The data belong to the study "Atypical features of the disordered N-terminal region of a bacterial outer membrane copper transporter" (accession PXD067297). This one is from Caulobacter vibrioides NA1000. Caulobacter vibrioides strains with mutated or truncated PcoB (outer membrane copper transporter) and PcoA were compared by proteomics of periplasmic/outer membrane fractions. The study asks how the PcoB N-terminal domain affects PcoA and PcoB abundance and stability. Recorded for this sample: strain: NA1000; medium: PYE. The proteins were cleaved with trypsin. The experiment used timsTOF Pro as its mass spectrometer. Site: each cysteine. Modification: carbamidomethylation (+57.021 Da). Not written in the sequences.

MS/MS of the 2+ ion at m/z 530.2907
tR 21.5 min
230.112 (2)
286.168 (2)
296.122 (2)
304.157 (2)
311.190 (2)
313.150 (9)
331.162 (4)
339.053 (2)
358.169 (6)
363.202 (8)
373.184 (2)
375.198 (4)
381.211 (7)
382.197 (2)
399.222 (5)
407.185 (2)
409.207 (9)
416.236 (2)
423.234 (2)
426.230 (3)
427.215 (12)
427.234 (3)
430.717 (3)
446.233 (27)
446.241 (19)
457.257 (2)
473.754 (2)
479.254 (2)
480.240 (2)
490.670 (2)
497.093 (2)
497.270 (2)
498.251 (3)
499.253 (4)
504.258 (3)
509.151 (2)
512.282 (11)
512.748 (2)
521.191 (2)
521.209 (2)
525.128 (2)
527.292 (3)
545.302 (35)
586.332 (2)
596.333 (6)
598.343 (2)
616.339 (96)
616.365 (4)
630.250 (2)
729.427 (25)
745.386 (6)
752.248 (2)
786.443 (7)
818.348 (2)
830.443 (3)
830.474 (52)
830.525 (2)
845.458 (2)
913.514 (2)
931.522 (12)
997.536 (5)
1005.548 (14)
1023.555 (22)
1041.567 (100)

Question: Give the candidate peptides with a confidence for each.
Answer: QTTIAVAAER [very strong, 99%]

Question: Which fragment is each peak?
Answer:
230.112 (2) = b2
286.168 (2) = ?
296.122 (2) = ?
304.157 (2) = y2
311.190 (2) = ?
313.150 (9) = b3-H2O
331.162 (4) = b3
339.053 (2) = ?
358.169 (6) = y3-NH3
363.202 (8) = ?
373.184 (2) = ?
375.198 (4) = y3
381.211 (7) = ?
382.197 (2) = ?
399.222 (5) = ?
407.185 (2) = ?
409.207 (9) = ?
416.236 (2) = ?
423.234 (2) = ?
426.230 (3) = b4-H2O
427.215 (12) = b4-NH3
427.234 (3) = ?
430.717 (3) = ?
446.233 (27) = y4
446.241 (19) = ?
457.257 (2) = y9-H2O²⁺
473.754 (2) = ?
479.254 (2) = ?
480.240 (2) = ?
490.670 (2) = ?
497.093 (2) = ?
497.270 (2) = b5-H2O
498.251 (3) = b5-NH3
499.253 (4) = ?
504.258 (3) = ?
509.151 (2) = ?
512.282 (11) = ?
512.748 (2) = ?
521.191 (2) = ?
521.209 (2) = ?
525.128 (2) = ?
527.292 (3) = y5-H2O
545.302 (35) = y5
586.332 (2) = ?
596.333 (6) = b6-H2O
598.343 (2) = ?
616.339 (96) = y6
616.365 (4) = ?
630.250 (2) = ?
729.427 (25) = y7
745.386 (6) = ?
752.248 (2) = ?
786.443 (7) = ?
818.348 (2) = ?
830.443 (3) = ?
830.474 (52) = y8
830.525 (2) = ?
845.458 (2) = ?
913.514 (2) = y9-H2O
931.522 (12) = y9
997.536 (5) = ?
1005.548 (14) = ?
1023.555 (22) = ?
1041.567 (100) = ?

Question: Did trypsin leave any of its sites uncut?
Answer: The peptide contains none.

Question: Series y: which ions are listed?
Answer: y2, y3, y4, y5, y6, y7, y8 and y9.

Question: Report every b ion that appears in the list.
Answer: b2 and b3.